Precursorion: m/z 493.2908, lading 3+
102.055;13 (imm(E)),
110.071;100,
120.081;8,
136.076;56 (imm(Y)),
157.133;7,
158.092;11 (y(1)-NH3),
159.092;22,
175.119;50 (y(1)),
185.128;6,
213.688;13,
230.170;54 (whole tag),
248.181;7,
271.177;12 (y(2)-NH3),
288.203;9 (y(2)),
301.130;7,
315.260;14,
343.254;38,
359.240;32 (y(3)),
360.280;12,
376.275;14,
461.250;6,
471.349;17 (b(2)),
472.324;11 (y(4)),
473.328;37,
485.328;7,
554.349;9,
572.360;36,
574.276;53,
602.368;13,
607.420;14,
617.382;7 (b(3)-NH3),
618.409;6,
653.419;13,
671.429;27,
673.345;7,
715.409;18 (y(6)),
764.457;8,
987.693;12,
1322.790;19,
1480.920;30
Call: LK[TMT6plex]YENELALR
Confidence: 99%
Competing matches: nothing close
Mods: a TMT 6/10/11-plex tag on K2; Calculated mass: 1476.8503 Da; Intensity explained: 35%

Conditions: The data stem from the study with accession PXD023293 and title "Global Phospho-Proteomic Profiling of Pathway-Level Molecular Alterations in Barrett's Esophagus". The biological source of the sample is Homo sapiens. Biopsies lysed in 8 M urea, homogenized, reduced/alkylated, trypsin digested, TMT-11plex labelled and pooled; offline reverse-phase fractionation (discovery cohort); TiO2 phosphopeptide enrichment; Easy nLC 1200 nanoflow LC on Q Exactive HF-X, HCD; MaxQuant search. Conditions of this sample: material: esophageal biopsy; multiplexed: Barrett's esophagus, paired adjacent normal and non-Barrett's control biopsies. The proteins were cleaved with trypsin. Measurements were performed with Q Exactive HF-X as the instrument. Processing: isotope clusters collapsed and converted to charge 1; other peaks left as measured.